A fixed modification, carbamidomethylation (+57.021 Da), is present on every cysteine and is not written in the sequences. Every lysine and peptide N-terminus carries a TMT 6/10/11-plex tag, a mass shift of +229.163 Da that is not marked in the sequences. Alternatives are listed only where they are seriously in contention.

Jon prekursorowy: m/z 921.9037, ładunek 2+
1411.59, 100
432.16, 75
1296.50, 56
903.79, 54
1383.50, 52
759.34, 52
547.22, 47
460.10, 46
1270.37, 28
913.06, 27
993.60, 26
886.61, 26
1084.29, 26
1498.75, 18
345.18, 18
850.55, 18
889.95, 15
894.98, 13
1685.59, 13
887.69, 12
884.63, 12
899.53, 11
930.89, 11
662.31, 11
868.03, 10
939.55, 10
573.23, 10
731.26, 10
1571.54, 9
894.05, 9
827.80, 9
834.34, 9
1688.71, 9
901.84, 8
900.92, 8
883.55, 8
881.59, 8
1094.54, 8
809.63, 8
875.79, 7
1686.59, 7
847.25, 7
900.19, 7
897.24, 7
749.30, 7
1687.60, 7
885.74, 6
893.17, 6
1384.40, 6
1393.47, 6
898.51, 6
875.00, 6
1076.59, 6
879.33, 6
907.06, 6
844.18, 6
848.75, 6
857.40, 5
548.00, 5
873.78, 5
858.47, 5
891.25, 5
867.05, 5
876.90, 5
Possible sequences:
1. DDLGEYATSDDCPR, probability 99%
Modifications: only the fixed ones; Chemical formula: C72[13C]4H116N19[15N]O31S; Bonds covered: 10 of 13; Source protein: Chromatin structure-remodeling complex subunit RSC2 (RSC2, Q06488); Protein positions: 598-611; Taxon: Saccharomyces cerevisiae; Precursor neutral mass: 1841.793 Da; Order taken from the database: G4-E5, Y6-A7, P13-R14
Ion assignments: 547.22 (y4); 662.31 (y5); 749.30 (y6); 850.55 (y7); 1084.29 (y9); 1270.37 (y11); 1383.50 (y12); 1498.75 (y13); 345.18 (b1); 460.10 (b2); 573.23 (b3); 759.34 (b5); 993.60 (b7); 1094.54 (b8); 1296.50 (b10); 1411.59 (b11); 1571.54 (b12); 1076.59 (b8-H2O); 1393.47 (b11-H2O); 432.16 (y3 or a2); 731.26 (a5 or y6-H2O); 913.06 (p-H2O++); 1384.40 (y12 isotope)

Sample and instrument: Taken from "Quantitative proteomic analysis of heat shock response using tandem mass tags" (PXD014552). Sample organism: Saccharomyces cerevisiae. Conditions of this sample: run type: fraction series; method: TMT 2-plex, multinotch SPS-MS3, Orbitrap Fusion. The fragment scans are low resolution (about ±0.5 m/z).